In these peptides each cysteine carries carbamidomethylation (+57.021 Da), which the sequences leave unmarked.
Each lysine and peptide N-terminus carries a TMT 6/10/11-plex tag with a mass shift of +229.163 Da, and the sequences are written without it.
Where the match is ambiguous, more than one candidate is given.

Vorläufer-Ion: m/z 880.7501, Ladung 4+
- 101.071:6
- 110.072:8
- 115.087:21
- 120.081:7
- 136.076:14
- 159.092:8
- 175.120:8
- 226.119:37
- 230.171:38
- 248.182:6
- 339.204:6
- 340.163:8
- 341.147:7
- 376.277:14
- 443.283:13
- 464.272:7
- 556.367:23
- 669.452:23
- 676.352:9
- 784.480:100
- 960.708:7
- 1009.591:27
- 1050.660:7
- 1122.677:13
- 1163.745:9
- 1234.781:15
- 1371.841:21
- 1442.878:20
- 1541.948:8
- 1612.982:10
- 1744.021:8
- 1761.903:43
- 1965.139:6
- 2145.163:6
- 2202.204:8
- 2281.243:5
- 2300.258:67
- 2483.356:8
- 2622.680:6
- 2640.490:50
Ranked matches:
1. NVLLDPQLVPGGGASEMAVAHALTEKSK (99%)
Mass error: -0.7 ppm
Matched intensity: 62%
Cleavages seen: 17 of 27
Protein match: T-complex protein 1 subunit gamma (CCT3, P49368)
Taxon: Homo sapiens
Order taken from the database: N1-V2, P6-Q7, V9-P10, G12-E16, T24-S27
Peak labels: 784.48 = b(5), 230.17 = tag ion, 226.12 = internal PQ, 1009.59 = b(7), 556.37 = b(3), 669.45 = b(4), 1371.84 = y(8), 1442.88 = y(9), 1234.78 = y(7), 376.28 = y(1), 1122.68 = b(8), 443.28 = b(2), 1612.98 = y(11), 1163.75 = y(6), 110.07 = imm(H), 1744.02 = y(12), 1541.95 = y(10), 340.16 = internal PGGGA, 2202.20 = y(18), 1050.66 = y(5), 341.15 = internal DPQ, 2145.16 = y(17), 101.07 = imm(Q), 339.20 = internal PQL, 2281.24 = y(19)-H2O

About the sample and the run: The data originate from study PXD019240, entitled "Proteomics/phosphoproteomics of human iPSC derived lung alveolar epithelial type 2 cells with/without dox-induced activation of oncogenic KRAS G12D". The sample originates from Homo sapiens. Experimental condition: strain: iPSC line with NKX2-1 GFP and SFTPC tdTomato reporters; material: iPSC-derived alveolar epithelial type 2 cells; genotype: doxycycline-inducible KRAS G12D in AAVS1; extract: whole proteome; tmt mix: doxycycline vs vehicle. The digest was prepared with trypsin. What were the spectra measured on? Q Exactive HF-X. Fragment m/z values are singly charged equivalents where a charge could be assigned, and as recorded otherwise.